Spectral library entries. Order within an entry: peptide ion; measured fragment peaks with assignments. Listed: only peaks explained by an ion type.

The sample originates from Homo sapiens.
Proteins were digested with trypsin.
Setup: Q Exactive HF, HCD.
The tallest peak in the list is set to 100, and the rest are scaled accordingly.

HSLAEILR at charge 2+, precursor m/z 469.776
84.045 / 7% [imm E-18]
86.097 / 100% [imm L/I]
102.055 / 5% [imm E]
110.072 / 80% [imm H]
112.087 / 3% [imm R-17]
157.109 / 4% [y1-18]
158.092 / 4% [y1-17]
175.119 / 21% [y1]
197.103 / 4% [a2]
225.099 / 18% [b2]
271.179 / 2% [y2-17]
288.204 / 2% [y2]
338.186 / 2% [b3]
401.284 / 4% [y3]
460.773 / 19% [p-18^2+]
601.367 / 7% [y5]
714.452 / 16% [y6]
801.488 / 19% [y7]
Est. probability: 0.99

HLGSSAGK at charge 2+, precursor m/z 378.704
60.045 / 2% [imm S]
84.081 / 50% [imm K-17]
86.097 / 12% [imm L/I]
101.108 / 3% [imm K]
110.072 / 100% [imm H]
129.102 / 56% [y1-18]
130.087 / 18% [y1-17]
131.081 / 2% [int SA-28]
147.113 / 31% [y1]
159.077 / 3% [int SA]
186.123 / 8% [y2-18]
187.108 / 4% [y2-17]
204.135 / 24% [y2]
223.156 / 49% [a2]
251.150 / 48% [b2]
268.137 / 2% [b6-18^2+]
275.171 / 6% [y3]
290.164 / 2% [b3-18]
303.129 / 2% [int GSSA]
308.172 / 2% [b3]
362.200 / 4% [y4]
369.705 / 14% [p-18^2+]
370.197 / 10% [p-17^2+]
449.231 / 3% [y5]
464.226 / 3% [b5-18]
482.233 / 3% [b5]
488.247 / 4% [y6-18]
506.258 / 49% [y6]
535.263 / 4% [b6-18]
553.268 / 5% [b6]
582.295 / 4% [a7]
601.320 / 2% [y7-18]
610.296 / 5% [b7]
619.341 / 28% [y7]
Est. probability: 0.99

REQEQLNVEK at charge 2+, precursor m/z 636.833
101.072 / 12% [imm Q]
102.055 / 23% [imm E]
129.102 / 100% [y1-18]
130.087 / 25% [y1-17]
147.113 / 57% [y1]
258.145 / 31% [y2-18]
276.154 / 23% [y2]
336.161 / 8% [b5^2+]
375.224 / 9% [y3]
392.702 / 7% [b6^2+]
449.723 / 7% [b7^2+]
489.270 / 8% [y4]
499.258 / 13% [b8^2+]
543.253 / 11% [b4]
628.321 / 28% [p-17^2+]
671.312 / 27% [b5]
756.399 / 6% [a6]
784.397 / 24% [b6]
881.415 / 6% [b7-17]
898.438 / 50% [b7]
969.511 / 24% [y8-18]
997.509 / 27% [b8]
1126.549 / 29% [b9]
Est. probability: 0.99

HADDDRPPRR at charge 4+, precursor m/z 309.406
88.040 / 7% [imm D]
110.072 / 65% [imm H]
112.087 / 8% [imm R-17]
129.112 / 1% [imm R]
157.108 / 2% [y1-18]
158.093 / 2% [y1-17]
175.119 / 24% [y1]
181.109 / 7% [a2]
209.104 / 15% [b2]
214.641 / 3% [y3^2+]
227.814 / 25% [y5^3+]
254.161 / 3% [int RP]
254.654 / 3% [y4-17^2+]
263.166 / 24% [y4^2+]
266.156 / 100% [y6^3+]
272.137 / 3% [int DR]
304.499 / 14% [y7^3+]
306.120 / 5% [b3-18]
324.132 / 7% [b3]
332.705 / 5% [y5-17^2+]
342.845 / 2% [y8^3+]
355.648 / 3% [b6^2+]
366.520 / 15% [y9^3+]
369.186 / 2% [int DRP]
390.216 / 6% [y6-17^2+]
398.729 / 2% [y6^2+]
404.172 / 2% [b7^2+]
411.245 / 3% [y3-17]
421.146 / 2% [b4-18]
439.157 / 21% [b4]
447.730 / 3% [y7-17^2+]
456.246 / 2% [y7^2+]
505.247 / 4% [y8-17^2+]
508.302 / 2% [y4-17]
513.760 / 3% [y8^2+]
Est. probability: 0.99